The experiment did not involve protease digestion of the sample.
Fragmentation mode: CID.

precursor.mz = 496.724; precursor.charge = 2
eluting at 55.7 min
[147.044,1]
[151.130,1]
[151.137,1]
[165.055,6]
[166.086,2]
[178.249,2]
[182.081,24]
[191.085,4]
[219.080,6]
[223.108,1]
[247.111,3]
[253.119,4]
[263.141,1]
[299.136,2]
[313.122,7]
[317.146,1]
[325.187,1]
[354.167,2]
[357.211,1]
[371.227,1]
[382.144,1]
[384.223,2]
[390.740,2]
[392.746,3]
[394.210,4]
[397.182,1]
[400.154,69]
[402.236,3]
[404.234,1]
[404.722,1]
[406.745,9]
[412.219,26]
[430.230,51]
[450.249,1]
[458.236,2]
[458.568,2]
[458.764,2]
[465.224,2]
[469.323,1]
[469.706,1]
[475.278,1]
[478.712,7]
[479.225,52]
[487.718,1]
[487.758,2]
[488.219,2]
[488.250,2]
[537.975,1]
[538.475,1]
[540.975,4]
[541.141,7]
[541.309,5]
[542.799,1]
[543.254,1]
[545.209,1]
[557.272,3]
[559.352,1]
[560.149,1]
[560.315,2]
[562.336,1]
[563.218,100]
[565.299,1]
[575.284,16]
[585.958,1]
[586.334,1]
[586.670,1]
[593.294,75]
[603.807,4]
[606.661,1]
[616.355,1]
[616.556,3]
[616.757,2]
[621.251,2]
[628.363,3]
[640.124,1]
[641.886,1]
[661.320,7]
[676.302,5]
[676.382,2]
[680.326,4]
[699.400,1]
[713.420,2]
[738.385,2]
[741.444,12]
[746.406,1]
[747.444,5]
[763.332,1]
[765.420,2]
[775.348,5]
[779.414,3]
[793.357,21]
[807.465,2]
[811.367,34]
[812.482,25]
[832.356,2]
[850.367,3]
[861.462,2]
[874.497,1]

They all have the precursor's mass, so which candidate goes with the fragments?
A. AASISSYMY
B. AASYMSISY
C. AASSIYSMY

C, i.e. AASSIYSMY.

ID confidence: 0.99
Peak identities: y4 = 563.22; b6 = 593.29; y3 = 400.15; b5 = 430.23; b8 = 811.37; b5-H2O = 412.22; y1 = 182.08; b8-H2O = 793.36; b6-H2O = 575.28; y2 = 313.12; int SM = 219.08; y5 = 676.30; b7 = 680.33; int SM-CO = 191.09; a5 = 402.24; y7 = 850.37; b4-H2O = 299.14; y7-H2O = 832.36; y6 = 763.33; b4 = 317.15; a6 = 565.30; precursor-H2O^2+ = 487.72; y4-H2O = 545.21; y3-H2O = 382.14
Apparently also in the isolation window: VRIGAMLAY, 2+, precursor 497.28. Ions: y2 = 253.12; b6 = 628.36; y7 = 738.39; b7 = 741.44; b8 = 812.48